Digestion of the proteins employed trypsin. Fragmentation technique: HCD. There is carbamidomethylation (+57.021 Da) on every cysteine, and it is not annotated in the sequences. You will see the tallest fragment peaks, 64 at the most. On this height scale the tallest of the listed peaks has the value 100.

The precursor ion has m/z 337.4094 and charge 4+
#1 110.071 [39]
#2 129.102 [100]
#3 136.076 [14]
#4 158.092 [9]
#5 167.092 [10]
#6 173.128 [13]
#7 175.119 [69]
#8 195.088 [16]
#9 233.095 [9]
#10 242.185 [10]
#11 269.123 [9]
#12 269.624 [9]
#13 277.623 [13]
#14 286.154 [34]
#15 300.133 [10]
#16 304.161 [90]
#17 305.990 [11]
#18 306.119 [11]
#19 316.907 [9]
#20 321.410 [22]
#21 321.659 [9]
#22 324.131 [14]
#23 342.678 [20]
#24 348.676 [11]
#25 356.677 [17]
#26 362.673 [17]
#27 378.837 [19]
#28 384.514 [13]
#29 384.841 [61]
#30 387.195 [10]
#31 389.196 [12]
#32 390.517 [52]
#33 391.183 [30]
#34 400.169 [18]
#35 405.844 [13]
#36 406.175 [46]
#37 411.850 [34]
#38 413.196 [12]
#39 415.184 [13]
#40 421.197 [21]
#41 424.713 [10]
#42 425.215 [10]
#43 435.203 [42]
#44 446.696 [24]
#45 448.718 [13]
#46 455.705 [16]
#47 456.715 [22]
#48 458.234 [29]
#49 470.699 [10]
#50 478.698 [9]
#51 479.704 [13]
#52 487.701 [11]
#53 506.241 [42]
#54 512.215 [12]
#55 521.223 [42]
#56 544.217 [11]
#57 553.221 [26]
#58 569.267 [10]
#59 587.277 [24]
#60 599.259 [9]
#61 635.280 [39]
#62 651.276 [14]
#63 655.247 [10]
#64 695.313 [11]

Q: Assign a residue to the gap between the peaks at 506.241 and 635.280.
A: The gap equals 129.039 and corresponds to glutamate (E), which has a residue mass of 129.043.

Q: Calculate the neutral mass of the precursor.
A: That works out to 1345.608 Da: (m/z − 1.00728) × 4.

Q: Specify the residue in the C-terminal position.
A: Arginine (R).

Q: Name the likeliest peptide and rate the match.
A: LKM[Oxidation]EGHEAMER
Probability: 0.99

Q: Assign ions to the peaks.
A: 110.071 immonium H, 158.092 y1-NH3+, 167.092 GH-CO internal, 175.119 y1+, 195.088 GH internal, 242.185 b2+, 286.154 y2-H2O+, 304.161 y2+, 306.119 EGH-H2O internal, 321.410 parent-CH4SO++++, 321.659 parent-CH4SO++++ 13C, 324.131 EGH internal, 356.677 b6++, 406.175 y7-H2O++, 411.850 y10+++, 415.184 y7++, 421.197 b7++, 435.203 y3+, 456.715 b8++, 470.699 y8-H2O++, 479.704 y8++, 506.241 y4+, 521.223 y9-CH4SO++, 544.217 y9-H2O++, 553.221 y9++, 635.280 y5+, 695.313 b6-NH3+

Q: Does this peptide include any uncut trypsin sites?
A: Uncut after K2; total 1.